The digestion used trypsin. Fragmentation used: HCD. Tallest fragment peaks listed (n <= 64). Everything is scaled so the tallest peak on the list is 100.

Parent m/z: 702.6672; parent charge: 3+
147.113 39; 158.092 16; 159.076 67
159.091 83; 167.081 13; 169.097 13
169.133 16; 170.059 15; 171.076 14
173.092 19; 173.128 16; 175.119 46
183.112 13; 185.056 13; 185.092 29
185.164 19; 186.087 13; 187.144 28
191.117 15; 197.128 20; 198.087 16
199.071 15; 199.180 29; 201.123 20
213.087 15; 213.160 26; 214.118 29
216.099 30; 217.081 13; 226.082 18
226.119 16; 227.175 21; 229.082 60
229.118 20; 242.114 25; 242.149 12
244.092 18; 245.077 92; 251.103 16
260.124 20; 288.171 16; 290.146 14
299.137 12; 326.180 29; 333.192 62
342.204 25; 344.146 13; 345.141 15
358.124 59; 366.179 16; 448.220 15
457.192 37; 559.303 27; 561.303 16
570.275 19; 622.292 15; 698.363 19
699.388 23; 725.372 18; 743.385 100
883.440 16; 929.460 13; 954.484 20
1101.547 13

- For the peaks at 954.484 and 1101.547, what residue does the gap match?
  The two peaks differ by 147.063; this matches phenylalanine (F), residue mass 147.068.

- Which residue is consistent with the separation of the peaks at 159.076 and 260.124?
  That is a gap of 101.048, so it matches threonine (T) (residue mass 101.048).

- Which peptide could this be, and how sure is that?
  #1 SATGTTNETAAFANAHIDWK - confident

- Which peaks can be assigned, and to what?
  y1: 147.113
b2: 159.076
imm W: 159.091
y3-NH3²⁺: 216.099
b3-H2O: 242.114
b3: 260.124
b4-H2O: 299.137
y2: 333.192
int(TNE): 345.141
int(HID): 366.179
y3: 448.220
y4: 561.303
y5: 698.363
y7: 883.440
y8: 954.484
y9: 1101.547

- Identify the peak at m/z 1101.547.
  m/z 1101.547, ion y9, the last 9 residues (FANAHIDWK), charge 1+.

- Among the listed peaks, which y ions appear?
  y1, y2, y3, y4, y5, y7, y8 and y9.